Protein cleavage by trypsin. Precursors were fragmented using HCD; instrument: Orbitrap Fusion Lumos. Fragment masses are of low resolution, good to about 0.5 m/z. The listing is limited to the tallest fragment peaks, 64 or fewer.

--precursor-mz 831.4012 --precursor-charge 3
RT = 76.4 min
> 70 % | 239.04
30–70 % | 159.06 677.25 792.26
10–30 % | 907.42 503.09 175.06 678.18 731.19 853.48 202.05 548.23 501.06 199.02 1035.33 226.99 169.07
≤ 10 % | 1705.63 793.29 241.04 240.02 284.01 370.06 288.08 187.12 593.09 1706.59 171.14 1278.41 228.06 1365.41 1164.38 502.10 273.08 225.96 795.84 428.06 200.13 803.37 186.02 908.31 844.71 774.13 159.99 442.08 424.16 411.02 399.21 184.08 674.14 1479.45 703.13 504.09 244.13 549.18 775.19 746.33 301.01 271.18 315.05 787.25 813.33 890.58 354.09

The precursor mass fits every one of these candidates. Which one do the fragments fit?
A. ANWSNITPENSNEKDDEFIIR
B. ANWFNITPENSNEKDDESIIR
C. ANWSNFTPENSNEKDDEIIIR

A; ANWSNITPENSNEKDDEFIIR.

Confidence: 99%
Marked peaks: 159.06 Imm-W | 169.07 b2-NH3 | 175.06 y1 | 186.02 b2 | 271.18 y2-NH3 | 288.08 y2 | 354.09 b3-H2O | 442.08 b4-NH3 | 548.23 y4 | 549.18 y4 iso1 | 677.25 y5 | 678.18 y5 iso1 | 731.19 y12-H2O^2+ | 787.25 b7 | 792.26 y6 | 795.84 y13-H2O^2+ | 853.48 y14^2+ | 907.42 y7 | 1035.33 y8 | 1164.38 y9 | 1278.41 y10 | 1365.41 y11 | 1479.45 y12 | 1705.63 y14 | 1706.59 y14 iso1